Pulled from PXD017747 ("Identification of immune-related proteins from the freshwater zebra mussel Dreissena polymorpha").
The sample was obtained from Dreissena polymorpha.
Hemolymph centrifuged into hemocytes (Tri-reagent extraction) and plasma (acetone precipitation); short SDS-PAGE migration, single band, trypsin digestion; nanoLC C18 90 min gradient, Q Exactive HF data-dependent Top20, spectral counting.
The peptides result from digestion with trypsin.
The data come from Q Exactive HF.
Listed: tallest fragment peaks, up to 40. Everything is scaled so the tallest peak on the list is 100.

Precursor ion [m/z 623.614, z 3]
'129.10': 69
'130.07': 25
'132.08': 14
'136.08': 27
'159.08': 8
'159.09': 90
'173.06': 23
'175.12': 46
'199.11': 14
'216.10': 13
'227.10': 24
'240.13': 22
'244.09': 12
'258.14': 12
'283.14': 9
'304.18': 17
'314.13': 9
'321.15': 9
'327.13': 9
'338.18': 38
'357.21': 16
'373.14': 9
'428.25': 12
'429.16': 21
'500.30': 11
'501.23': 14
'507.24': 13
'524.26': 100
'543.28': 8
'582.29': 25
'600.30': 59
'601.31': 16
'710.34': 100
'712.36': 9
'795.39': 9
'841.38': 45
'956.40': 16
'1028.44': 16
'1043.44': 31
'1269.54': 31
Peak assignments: y1 175.12 | y2 338.18 | y3 524.26 | y4 710.34 | y5 841.38 | y6 956.40 | y7 1043.44 | y9 1269.54 | b2 173.06 | b3 244.09 | b4 373.14 | b5 501.23 | b6 600.30 | b10 1028.44 | y2-NH3 321.15 | y3-NH3 507.24 | b6-H2O 582.29 | a3 216.10 | internal-PE-CO 199.11 | internal-PE 227.10 | internal-EK-H2O 240.13 | internal-EK 258.14 | internal-PES 314.13 | internal-EKV 357.21 | internal-AEKV 428.25 | internal-PESD 429.16 | imm(Y) 136.08 | imm(W) 159.09
Best candidate: GN[+0.9840]AEKVPESDMWWYR (0.98)
Molecular formula: C84H117N21O26S
Theoretical neutral mass: 1867.8199 Da
Intensity explained: 81%
Cleavages seen: 12 of 14
Protein match: Alpha-2-macroglobulin (DPMN_107739, A0A9D4K7I7)
Location: 1330-1344
Neutral mass: 1867.820 Da
Stretches of unproven order: G1-N2, P7-E8